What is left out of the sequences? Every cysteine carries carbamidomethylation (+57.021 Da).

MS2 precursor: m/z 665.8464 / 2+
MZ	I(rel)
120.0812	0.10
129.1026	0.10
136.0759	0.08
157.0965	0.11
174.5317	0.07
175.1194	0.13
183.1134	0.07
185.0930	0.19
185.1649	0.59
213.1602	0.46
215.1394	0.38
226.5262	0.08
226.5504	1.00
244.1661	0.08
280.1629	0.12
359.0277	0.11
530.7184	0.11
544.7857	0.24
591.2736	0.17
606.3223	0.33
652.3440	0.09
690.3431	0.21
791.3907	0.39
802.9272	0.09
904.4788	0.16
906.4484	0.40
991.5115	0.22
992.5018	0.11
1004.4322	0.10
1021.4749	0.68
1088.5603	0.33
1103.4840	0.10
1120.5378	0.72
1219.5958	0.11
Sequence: EIPSLTVESEAR
Estimated probability: 99%
Modifications: none; Calculated monoisotopic mass: 1329.6776 Da; Mass error: +0.5 ppm; Bonds covered: 7 of 11; Precursor neutral mass: 1329.678 Da
What each peak is: 175.1194: y(1), 215.1394: a(2), 544.7857: y(10) 2+, 591.2736: y(5), 690.3431: y(6), 791.3907: y(7), 904.4788: y(8), 991.5115: y(9), 1088.5603: y(10)

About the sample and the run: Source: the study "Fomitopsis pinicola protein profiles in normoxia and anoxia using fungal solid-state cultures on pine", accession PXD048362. This sample is of Fomitopsis pinicola origin. Proteins were cut into peptides with trypsin. Mass spectrometer used: Orbitrap Exploris 480.